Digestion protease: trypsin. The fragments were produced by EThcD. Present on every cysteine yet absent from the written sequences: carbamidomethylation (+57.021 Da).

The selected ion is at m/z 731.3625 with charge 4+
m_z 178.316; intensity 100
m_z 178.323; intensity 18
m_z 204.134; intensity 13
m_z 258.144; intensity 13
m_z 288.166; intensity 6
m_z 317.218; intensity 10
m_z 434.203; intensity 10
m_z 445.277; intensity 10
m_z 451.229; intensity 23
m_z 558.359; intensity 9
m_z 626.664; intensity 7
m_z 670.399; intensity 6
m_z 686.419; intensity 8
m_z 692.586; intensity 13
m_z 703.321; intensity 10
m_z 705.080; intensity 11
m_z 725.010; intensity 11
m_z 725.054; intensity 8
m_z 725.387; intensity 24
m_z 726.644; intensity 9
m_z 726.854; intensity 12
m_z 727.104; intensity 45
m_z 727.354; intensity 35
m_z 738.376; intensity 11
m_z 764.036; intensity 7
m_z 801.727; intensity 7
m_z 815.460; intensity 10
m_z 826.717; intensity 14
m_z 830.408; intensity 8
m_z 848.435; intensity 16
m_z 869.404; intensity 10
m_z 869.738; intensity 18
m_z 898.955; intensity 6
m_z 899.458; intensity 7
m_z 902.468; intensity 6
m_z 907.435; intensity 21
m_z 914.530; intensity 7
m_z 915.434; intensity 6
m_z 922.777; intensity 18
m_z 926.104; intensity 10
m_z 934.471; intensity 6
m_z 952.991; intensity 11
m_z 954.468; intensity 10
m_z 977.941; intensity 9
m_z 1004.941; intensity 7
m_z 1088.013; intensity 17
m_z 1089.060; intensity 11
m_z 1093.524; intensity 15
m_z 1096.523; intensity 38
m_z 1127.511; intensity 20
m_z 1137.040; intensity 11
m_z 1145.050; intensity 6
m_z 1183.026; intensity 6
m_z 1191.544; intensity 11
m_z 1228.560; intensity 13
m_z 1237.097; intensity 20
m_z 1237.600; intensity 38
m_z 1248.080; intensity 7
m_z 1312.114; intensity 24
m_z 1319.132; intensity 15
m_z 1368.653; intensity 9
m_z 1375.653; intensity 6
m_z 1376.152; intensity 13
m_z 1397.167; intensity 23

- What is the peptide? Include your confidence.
  GVNYSISSACATSAHCIGTAVEQIQLGK, probability 90%

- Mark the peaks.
  204.134,y2
288.166,c3
317.218,y3
434.203,b4
445.277,y4
451.229,c4
558.359,y5
670.399,z6
686.419,y6
726.854,prec-H2O^4+
727.104,prec-NH3^4+
727.354,prec-NH3^4+ iso1
738.376,c7
815.460,y7
830.408,y24^3+
848.435,z16^2+
898.955,z17^2+
899.458,z17^2+ iso1
914.530,y8
922.777,y26^3+
934.471,z18^2+
977.941,c19^2+
1004.941,b20^2+
1093.524,z21^2+
1127.511,c11
1137.040,z22^2+
1145.050,y22^2+
1183.026,b23^2+
1191.544,c23^2+
1228.560,c12
1237.097,z24^2+
1237.600,z24^2+ iso1
1248.080,c24^2+
1312.114,c25^2+
1368.653,c26^2+
1375.653,z26^2+
1376.152,z26^2+ iso1
1397.167,c27^2+

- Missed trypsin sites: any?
  None present.